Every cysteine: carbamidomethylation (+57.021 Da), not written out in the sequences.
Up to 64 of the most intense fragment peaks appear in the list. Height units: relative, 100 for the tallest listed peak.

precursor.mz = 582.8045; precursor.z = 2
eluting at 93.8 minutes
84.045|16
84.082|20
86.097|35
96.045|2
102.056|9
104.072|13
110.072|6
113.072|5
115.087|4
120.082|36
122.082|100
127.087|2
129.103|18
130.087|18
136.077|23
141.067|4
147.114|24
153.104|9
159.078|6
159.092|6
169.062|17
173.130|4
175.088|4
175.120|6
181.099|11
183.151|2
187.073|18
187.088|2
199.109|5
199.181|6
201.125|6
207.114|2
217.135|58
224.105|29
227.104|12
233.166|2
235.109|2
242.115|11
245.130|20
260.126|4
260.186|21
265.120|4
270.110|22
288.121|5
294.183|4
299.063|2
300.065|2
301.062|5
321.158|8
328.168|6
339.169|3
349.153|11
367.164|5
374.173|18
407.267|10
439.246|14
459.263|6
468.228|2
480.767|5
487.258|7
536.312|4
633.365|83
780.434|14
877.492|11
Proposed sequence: EGTPFPEFIK
Confidence: confident, 99%
Mods: none; Elemental formula: C56H81N11O16; Error: +7.0 ppm; Cleavages seen: 7 of 9; From protein: Microplusin (8043578, B7QMQ8); Location: 55-64; Protein's organism: Ixodes scapularis
Matched peaks:
147.114	y(1)
407.267	y(3)
536.312	y(4)
633.365	y(5)
780.434	y(6)
877.492	y(7)
439.246	y(7)^2+
187.073	b(2)
288.121	b(3)
129.103	y(1)-18
130.087	y(1)-17
480.767	y(8)-18^2+
169.062	b(2)-18
270.110	b(3)-18
367.164	b(4)-18
102.056	a(1)
159.078	a(2)
260.126	a(3)
374.173	internal FPE
487.258	internal PEFI
84.045	imm E-18
84.082	imm K-17
86.097	imm L/I
120.082	imm F

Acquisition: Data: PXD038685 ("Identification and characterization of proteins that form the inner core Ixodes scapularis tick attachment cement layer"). Species listed for the study: Ixodes scapularis and Oryctolagus cuniculus. The study identifies proteins forming the inner core layer of Ixodes scapularis attachment cement, aiming to find targets whose disruption would prevent tick feeding. Cement was isolated by laser-capture microdissection from cryosections of rabbit skin biopsies at sites where adult female ticks had been attached for 6 h or 24 h, and proteins were identified by LC-MS/MS, with unfed tick mouthparts used for comparison. Conditions of this sample: extract: urea protein extract, trypsin digest. The enzyme used for digestion was trypsin. Instrument | Q Exactive HF.